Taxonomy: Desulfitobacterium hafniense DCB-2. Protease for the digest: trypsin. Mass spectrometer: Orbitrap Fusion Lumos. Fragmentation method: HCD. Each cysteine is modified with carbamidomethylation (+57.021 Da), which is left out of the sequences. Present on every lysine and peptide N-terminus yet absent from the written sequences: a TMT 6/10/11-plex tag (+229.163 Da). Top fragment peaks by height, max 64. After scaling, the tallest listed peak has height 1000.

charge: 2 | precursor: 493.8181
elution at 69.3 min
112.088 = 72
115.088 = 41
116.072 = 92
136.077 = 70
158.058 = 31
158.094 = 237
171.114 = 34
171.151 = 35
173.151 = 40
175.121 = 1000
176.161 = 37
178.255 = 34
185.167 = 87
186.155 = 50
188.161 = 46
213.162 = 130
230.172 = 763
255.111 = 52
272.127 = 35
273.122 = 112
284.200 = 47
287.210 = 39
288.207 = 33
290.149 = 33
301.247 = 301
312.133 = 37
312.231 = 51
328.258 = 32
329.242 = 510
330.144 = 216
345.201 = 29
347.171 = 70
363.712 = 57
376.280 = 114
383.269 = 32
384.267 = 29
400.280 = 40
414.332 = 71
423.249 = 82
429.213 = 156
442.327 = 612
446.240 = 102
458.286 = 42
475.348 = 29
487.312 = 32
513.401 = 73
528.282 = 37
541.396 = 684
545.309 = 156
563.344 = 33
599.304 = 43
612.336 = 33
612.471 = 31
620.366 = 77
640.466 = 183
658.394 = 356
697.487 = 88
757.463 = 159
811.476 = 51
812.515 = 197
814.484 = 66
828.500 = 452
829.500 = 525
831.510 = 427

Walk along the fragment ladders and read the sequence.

Precursor m/z 493.8181, charge 2+, neutral mass 985.622 Da.

Take water plus a proton (19.018) as the start and read the y series from the C-terminus:
y1 175.121: +156.103 = R
y2 290.149: +115.028 = D
y3 347.171: +57.022 = G
y4 446.240: +99.069 = V
y5 545.309: +99.069 = V
y6 658.394: +113.085 = L/I
Gap from the last y ion to MH+: 328.23 = V with the terminal +229.16

b ions, from the N-terminus, starting at a proton (1.007):
b1 329.242: +328.235 = V with the terminal +229.16
b2 442.327: +113.085 = L/I
b3 541.396: +99.069 = V
b4 640.466: +99.070 = V
b5 697.487: +57.021 = G
b6 812.515: +115.028 = D
Spacing between the final b ion and MH+ minus water: 156.10 = R

For the matched peptide, VIVVGDR, the calculated mass is 985.612 Da. These steps cannot tell L from I.

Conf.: 99%
Labelled peaks: 112.088 R-NH3 immonium, 158.094 y1-NH3, 175.121 y1, 185.167 int IV-CO, 213.162 int IV, 230.172 whole tag, 272.127 int VGD, 273.122 y2-NH3, 290.149 y2, 301.247 a1, 312.231 int IVV, 329.242 b1, 330.144 y3-NH3, 347.171 y3, 414.332 a2, 429.213 y4-NH3, 442.327 b2, 446.240 y4, 513.401 a3, 528.282 y5-NH3, 541.396 b3, 545.309 y5, 612.471 a4, 640.466 b4, 658.394 y6, 697.487 b5, 812.515 b6